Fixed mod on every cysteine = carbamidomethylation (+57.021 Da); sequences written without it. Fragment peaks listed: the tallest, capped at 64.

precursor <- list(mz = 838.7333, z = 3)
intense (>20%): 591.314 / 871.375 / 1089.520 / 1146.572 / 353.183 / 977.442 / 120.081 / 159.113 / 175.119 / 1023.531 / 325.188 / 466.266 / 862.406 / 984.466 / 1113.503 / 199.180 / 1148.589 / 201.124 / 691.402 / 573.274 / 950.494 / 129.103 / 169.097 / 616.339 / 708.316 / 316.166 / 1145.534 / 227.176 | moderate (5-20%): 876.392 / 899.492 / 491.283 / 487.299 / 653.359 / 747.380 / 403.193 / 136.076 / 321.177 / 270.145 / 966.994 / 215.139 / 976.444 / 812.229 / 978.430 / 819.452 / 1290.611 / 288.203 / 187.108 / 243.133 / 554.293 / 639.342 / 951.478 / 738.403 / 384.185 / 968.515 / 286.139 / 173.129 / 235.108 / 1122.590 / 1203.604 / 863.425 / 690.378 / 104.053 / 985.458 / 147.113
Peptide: SVSSEVELVCAACTAMQSLGLSSK, very likely
Monoisotopic mass: 2513.1812 Da
Error: -1.2 ppm
Explained intensity: 15%
Bonds covered: 8 of 23
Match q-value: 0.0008
Source protein: histidine--tRNA ligase (Tb06.4M18.280, Q584V0)
Location: 179-202
Taxon: Trypanosoma brucei
Observed mass: 2513.178 Da
Order not fixed by the main ion series: S1-V2, S3-C13, T14-A15, S18-L19, G20-L21
Peaks accounted for: a2 = 159.113 | y7 = 691.402 | y9 = 950.494 | y1-H2O = 129.103 | b2-H2O = 169.097 | y5 = 491.283 | y3 = 321.177 | y8 = 819.452 | b2 = 187.108 | y11 = 1122.590 | imm(M) = 104.053 | y1 = 147.113

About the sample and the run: Sample source (organism): Trypanosoma brucei. Conditions of this sample: material: cells; time: bloodstream form. The digestion used trypsin. Instrument: Q Exactive. Processing: isotope clusters collapsed and converted to charge 1; other peaks left as measured.